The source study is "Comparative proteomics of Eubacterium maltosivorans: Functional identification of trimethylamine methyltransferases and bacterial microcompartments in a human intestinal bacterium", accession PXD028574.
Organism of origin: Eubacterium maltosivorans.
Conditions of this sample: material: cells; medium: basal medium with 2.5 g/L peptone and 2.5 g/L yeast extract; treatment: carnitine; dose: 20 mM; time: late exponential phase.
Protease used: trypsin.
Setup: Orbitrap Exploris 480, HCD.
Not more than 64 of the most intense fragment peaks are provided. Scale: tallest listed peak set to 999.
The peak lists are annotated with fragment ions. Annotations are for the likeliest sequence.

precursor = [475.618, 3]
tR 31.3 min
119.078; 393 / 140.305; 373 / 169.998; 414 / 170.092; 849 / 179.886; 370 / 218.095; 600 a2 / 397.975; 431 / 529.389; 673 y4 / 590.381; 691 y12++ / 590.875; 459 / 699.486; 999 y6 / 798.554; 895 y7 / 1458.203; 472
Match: NMGPAGVVAVIIRK
How sure: fairly confident
Monoisotopic mass: 1423.8333 Da
Matched intensity: 51%
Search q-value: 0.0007
Species: Eubacterium maltosivorans
Neutral mass: 1423.832 Da